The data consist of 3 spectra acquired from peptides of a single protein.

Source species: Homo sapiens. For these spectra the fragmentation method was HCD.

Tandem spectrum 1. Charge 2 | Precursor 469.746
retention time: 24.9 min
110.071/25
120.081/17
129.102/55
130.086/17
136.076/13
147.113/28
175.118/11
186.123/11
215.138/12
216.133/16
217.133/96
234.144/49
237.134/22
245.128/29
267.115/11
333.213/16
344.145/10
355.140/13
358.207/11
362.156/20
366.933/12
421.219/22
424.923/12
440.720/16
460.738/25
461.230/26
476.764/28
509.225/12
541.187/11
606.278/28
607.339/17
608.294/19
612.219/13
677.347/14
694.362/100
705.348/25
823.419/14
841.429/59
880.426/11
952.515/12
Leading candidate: PFSHHVSK (99%)
Peaks accounted for: {"y6": 694.362, "a2": 217.133, "y7": 841.429, "y1-H2O": 129.102, "y2": 234.144, "b2": 245.128, "y1": 147.113, "b5": 606.278, "parent-NH3 2+": 461.230, "parent-H2O 2+": 460.738, "b6": 705.348, "Imm-H": 110.071, "internal HV": 237.134, "y7 2+": 421.219, "internal SHH": 362.156, "y1-NH3": 130.086, "Imm-F": 120.081, "y2-H2O": 216.133, "y3": 333.213, "a6": 677.347, "y7-H2O": 823.419, "internal FSHH": 509.225, "internal SHH-H2O": 344.145}

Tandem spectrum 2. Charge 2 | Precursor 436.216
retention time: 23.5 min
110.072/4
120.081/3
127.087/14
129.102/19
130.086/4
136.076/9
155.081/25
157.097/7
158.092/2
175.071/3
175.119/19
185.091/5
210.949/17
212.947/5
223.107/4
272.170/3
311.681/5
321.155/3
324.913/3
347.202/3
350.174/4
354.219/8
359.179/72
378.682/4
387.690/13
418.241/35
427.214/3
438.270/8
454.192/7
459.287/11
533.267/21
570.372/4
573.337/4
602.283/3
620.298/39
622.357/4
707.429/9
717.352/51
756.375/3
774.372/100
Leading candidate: PGPSDATAR (99%)
Peaks accounted for: {"y8": 774.372, "y7 2+": 359.179, "y7": 717.352, "y6": 620.298, "y4": 418.241, "b2": 155.081, "y5": 533.267, "y1": 175.119, "a2": 127.087, "y8 2+": 387.690, "b5": 454.192, "internal PS-CO": 157.097, "internal PS": 185.091, "y7-H2O 2+": 350.174, "y8-H2O 2+": 378.682, "b4-H2O": 321.155, "y3": 347.202, "y6-H2O": 602.283, "parent-H2O 2+": 427.214, "y1-NH3": 158.092}

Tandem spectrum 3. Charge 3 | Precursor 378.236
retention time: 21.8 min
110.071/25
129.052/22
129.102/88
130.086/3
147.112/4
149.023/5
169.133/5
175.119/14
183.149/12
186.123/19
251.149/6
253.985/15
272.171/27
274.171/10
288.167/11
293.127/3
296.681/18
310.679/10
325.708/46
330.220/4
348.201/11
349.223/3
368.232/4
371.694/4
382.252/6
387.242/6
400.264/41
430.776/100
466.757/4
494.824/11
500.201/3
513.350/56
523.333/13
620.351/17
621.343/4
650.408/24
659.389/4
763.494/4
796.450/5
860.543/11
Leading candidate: SGKPLHIKPR (99%)
Peaks accounted for: {"y7 2+": 430.776, "y4": 513.350, "y5 2+": 325.708, "y3": 400.264, "y2": 272.171, "Imm-H": 110.071, "y5": 650.408, "internal GK": 186.123, "b6": 620.351, "y1": 175.119, "y9 2+": 523.333, "internal PLH": 348.201, "y7": 860.543, "y8 2+": 494.824, "b6 2+": 310.679, "y6 2+": 382.252, "internal LH": 251.149, "y6": 763.494, "y8 3+": 330.220, "y9 3+": 349.223}

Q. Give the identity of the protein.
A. Zinc finger CCCH domain-containing protein 3 (ZC3H3, Q8IXZ2).

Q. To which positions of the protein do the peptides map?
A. PFSHHVSK (716-723), PGPSDATAR (813-821), SGKPLHIKPR (938-947).

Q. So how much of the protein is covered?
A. Residue count: 27 covered of 948 total (3%).